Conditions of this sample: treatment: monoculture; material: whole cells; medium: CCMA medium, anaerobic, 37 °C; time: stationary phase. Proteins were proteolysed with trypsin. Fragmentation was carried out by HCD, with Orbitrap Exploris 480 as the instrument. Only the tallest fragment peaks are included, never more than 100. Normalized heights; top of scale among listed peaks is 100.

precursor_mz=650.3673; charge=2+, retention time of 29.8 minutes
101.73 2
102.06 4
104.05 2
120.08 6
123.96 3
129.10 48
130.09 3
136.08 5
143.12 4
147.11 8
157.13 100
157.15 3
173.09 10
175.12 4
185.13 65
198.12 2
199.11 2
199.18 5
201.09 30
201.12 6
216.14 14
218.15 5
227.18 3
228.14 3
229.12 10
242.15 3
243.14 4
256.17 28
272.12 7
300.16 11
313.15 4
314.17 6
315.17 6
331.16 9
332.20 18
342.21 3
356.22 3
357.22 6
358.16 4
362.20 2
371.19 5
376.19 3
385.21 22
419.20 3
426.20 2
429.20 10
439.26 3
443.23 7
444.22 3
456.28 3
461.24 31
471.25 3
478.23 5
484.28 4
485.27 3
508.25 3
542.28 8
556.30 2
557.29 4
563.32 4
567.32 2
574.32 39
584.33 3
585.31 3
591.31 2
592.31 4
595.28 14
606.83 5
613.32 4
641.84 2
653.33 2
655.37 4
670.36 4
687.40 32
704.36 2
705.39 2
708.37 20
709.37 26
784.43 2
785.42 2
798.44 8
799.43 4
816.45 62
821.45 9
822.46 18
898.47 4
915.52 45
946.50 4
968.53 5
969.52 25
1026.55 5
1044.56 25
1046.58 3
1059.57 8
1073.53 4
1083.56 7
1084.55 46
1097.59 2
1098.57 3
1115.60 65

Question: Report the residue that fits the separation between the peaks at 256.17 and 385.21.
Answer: Between the peaks lies a gap of 129.04, matching glutamate (E), for which the residue mass is 129.04.

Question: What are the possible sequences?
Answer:
* AIAEVEILENAK	99%

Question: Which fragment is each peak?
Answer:
a2	157.13
y10	1115.60
b2	185.13
y7	816.45
y1-H2O	129.10
y8	915.52
y5	574.32
y6	687.40
y4	461.24
int AE	201.09
b3	256.17
y9	1044.56
b4	385.21
y3	332.20
int AEV	300.16
int AE-CO	173.09
int EV	229.12
int AEVE	429.20
y1	147.11
y7-H2O	798.44
y4-H2O	443.23
y2-NH3	201.12
y3-NH3	315.17
int IAE	314.17
a4	357.22
y9-H2O	1026.55
b9	968.53
int IL-CO	199.18
y2	218.15
b6	613.32
Imm-E	102.06
b5	484.28
int EI	243.14
y5-NH3	557.29
int EVE	358.16
y10-NH3	1098.57
int EIL	356.22
int EVEI	471.25
int IL	227.18
y1-NH3	130.09
a5	456.28
y10-H2O	1097.59
Probable co-eluting peptide: SKDFILSFGER, 2+, precursor 649.84. Ions: y1 175.12, b2 216.14, b3 331.16, b4 478.23, y4 508.25, b5 591.31, y5 595.28, y6 708.37, y7 821.45, y9 1083.56